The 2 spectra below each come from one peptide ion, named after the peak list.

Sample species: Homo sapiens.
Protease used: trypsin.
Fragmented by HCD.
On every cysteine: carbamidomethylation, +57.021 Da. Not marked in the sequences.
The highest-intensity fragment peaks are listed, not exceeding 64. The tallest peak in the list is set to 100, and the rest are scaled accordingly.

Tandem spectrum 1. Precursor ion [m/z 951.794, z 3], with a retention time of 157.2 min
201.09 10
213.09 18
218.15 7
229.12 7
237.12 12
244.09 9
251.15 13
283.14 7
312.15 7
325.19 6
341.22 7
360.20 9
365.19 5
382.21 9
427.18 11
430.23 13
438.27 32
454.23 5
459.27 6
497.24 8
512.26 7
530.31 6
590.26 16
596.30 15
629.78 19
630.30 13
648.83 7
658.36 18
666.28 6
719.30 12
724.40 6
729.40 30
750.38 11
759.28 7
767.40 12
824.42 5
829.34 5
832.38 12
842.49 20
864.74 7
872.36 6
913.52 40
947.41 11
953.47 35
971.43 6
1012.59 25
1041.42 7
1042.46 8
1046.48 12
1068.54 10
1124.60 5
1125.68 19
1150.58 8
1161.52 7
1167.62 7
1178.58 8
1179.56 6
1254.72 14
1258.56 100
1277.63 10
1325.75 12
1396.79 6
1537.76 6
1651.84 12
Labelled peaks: 218.15 [y2 +AK], 430.23 [y4 +PD], 590.26 [y5 +C], 719.30 [y6 +E], 832.38 [y7 +L], 947.41 [y8 +D], 1046.48 [y9 +V], 1161.52 [y10 +D], 1258.56 [y11 +P], 629.78 [y11++], 283.14 [b3 +GPQ], 382.21 [b4 +V], 497.24 [b5 +D], 596.30 [b6 +V], 767.40 [b7 +K(carb)], 824.42 [b8 +G], 1068.54 [b10 +PF], 1167.62 [b11 +V], 648.83 [b12++ +E], 750.38 [b7-NH3], 1150.58 [b11-NH3], 312.15 [internal-VPD], 325.19 [internal-PQV], 427.18 [internal-PDVD]
Ranked matches:
- GPQVDVK(carb)GPFVEAEVPDVDLECPDAK - 98%
Modifications: carbamylation on K7
Elemental formula: C124H193N31O44S
Bond coverage: 18 of 25
Protein's organism: Homo sapiens
Neutral mass: 2852.360 Da
Residues whose order the peaks leave open: G1-Q3, P9-F10, A13-V15, P23-D24, A25-K26

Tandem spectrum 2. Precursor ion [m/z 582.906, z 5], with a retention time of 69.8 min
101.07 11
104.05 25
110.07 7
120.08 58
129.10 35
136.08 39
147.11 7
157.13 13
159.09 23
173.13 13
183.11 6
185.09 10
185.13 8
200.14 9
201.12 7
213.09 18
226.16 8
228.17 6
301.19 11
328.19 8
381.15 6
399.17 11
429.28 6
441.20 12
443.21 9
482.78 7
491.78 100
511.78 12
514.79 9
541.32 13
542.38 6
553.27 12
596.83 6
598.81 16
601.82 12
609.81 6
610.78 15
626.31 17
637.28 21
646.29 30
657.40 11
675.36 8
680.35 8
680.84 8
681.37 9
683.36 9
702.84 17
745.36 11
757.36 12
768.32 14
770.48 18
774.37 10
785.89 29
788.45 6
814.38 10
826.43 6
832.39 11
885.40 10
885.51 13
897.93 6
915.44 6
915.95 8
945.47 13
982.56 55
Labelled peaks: 147.11 [y1 +K], 301.19 [y3 +GP], 429.28 [y4 +K], 657.40 [y6 +DI], 770.48 [y7 +L], 885.51 [y8 +D], 982.56 [y9 +P], 491.78 [y9++], 328.19 [y9+++], 541.32 [y10++ +V], 228.17 [b2 +VK], 646.29 [b6], 745.36 [b7 +V], 832.39 [b8 +S], 945.47 [b9 +L], 785.89 [b15++], 915.44 [b17++ +MQ], 129.10 [y1-H2O], 226.16 [y2-H2O], 482.78 [y9-H2O++], 596.83 [y11-NH3++], 814.38 [b8-H2O], 173.13 [internal-SL-CO], 183.11 [internal-SL-H2O], 185.09 [internal-PD-CO], 201.12 [internal-SL], 213.09 [internal-PD], 441.20 [internal-PDLD], 626.31 [internal-PKVEGD], 101.07 [imm Q], 104.05 [imm M], 915.95 [b17++ M+1]
Ranked matches:
- VKGDMDVSLPKVEGDMQVPDLDIKGPK - 99%
Modifications: none
Elemental formula: C126H212N32O42S2
Bond coverage: 14 of 26
Protein's organism: Homo sapiens
Neutral mass: 2909.494 Da
Residues whose order the peaks leave open: V1-K2, G3-D6, P10-D15, M16-Q17, D22-I23, G25-P26